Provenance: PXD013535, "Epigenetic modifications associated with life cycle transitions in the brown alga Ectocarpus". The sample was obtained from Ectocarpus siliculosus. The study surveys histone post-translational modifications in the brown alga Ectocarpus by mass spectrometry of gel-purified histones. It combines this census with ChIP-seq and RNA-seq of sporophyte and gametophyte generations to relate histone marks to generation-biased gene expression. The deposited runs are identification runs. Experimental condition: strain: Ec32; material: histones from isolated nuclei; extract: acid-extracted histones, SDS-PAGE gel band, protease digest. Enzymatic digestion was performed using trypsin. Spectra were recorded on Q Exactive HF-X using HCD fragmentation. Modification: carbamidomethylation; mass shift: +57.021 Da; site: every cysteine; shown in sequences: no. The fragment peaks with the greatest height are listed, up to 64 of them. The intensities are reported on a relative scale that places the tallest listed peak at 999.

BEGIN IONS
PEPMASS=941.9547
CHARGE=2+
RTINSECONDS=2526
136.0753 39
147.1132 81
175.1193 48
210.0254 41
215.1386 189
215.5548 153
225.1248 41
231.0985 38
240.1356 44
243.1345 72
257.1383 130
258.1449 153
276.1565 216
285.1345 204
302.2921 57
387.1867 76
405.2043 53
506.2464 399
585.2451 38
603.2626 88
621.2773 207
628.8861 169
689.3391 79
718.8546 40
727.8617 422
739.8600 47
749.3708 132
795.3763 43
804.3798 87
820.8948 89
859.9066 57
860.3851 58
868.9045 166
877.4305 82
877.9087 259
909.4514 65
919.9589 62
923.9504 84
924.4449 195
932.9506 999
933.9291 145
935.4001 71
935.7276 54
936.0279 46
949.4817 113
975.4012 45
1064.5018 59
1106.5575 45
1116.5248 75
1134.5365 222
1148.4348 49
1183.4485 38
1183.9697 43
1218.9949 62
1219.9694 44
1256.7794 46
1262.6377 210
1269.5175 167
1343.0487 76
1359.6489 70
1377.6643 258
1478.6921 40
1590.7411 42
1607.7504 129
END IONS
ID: EIADSFRDTVKDTEEK, secure
Modified residues: none | Chemical formula: C79H127N21O32 | Monoisotopic mass: 1881.8956 Da | Error: -0.4 ppm | Explained intensity: 67% | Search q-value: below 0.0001 | Protein: Uncharacterized protein (Esi_0209_0036, D7FQW4) | Protein positions: 67-82 | Protein's organism: Ectocarpus siliculosus | Precursor neutral mass: 1881.895 Da | Order not shown by the fragments: A3-D4, S5-R7, T9-V10
Assignments: precursor-H2O^2 at 932.9506, y12^2 at 727.8617, y4 at 506.2464, b12 at 1377.6643, b10 at 1134.5365, y2 at 276.1565, b11 at 1262.6377, y5 at 621.2773, a2 at 215.1386, b15^2 at 868.9045, y2-H2O at 258.1449, y6 at 749.3708, b14 at 1607.7504, y8 at 949.4817, y14^2 at 820.8948, y5-H2O at 603.2626, b14^2 at 804.3798, y15^2 at 877.4305, y1 at 147.1132, b12^2 at 689.3391, y3-H2O at 387.1867, b10-H2O at 1116.5248, b2 at 243.1345, b12-H2O at 1359.6489, y9 at 1064.5018, b15-NH3^2 at 860.3851, b15-H2O^2 at 859.9066, y3 at 405.2043, b13^2 at 739.8600, b14-H2O^2 at 795.3763, b14-NH3 at 1590.7411, b2-H2O at 225.1248, b13 at 1478.6921, y12-H2O^2 at 718.8546, internal-TE at 231.0985